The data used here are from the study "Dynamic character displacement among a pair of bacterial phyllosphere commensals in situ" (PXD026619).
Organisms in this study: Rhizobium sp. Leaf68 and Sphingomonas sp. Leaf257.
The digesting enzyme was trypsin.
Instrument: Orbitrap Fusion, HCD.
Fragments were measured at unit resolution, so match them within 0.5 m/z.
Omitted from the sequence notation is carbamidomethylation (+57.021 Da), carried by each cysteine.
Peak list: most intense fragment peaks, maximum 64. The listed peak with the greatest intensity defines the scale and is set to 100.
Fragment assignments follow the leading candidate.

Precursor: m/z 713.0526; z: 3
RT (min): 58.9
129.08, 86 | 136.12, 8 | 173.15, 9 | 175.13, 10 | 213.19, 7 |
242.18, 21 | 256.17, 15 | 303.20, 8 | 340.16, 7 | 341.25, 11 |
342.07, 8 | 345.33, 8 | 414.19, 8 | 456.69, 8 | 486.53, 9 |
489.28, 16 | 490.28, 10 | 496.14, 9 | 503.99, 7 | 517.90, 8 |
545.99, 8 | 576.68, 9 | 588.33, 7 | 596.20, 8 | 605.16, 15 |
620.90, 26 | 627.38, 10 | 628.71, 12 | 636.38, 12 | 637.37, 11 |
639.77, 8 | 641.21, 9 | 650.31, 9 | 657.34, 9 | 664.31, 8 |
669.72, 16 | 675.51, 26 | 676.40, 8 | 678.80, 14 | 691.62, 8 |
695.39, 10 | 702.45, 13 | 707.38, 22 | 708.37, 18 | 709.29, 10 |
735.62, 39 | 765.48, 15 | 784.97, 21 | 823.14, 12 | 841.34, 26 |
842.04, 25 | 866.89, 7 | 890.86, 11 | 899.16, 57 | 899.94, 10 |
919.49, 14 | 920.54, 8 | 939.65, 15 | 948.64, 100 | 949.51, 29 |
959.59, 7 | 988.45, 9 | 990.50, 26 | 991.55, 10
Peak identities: y(1) +R at 175.13, y(3) +IG at 345.33, y(3) 2+ at 173.15, y(5) +ME at 605.16, y(5) 2+ at 303.20, y(8) +GKE at 919.49, y(9) +A at 990.50, y(9) 2+ at 496.14, y(11) 2+ +HL at 620.90, y(12) 2+ +D at 678.80, y(13) 2+ +N at 735.62, y(14) 2+ +V at 784.97, y(15) 2+ +L at 841.34, y(16) 2+ +D at 899.16, y(17) 2+ +V at 948.64, y(18) 3+ +K at 675.51, b(2) +LK at 242.18, b(3) +V at 341.25, b(13) 2+ at 702.45, y(5)-NH3 at 588.33, b(7)-NH3 at 765.48, prec-H2O 3+ at 707.38, y(8) isotope at 920.54, y(9) isotope at 991.55
Candidate sequences:
- LKVDLVNDHLAGKEMEIGR, 99%
Chemical formula: C92H157N27O29S | Precursor mass error: -0.1 ppm | Share of listed intensity explained: 50% | Bond coverage: 14 of 18 | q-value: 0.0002 | Protein: Outer membrane protein assembly factor BamD (bamD, A0A147HTL9) | Residues: 163-181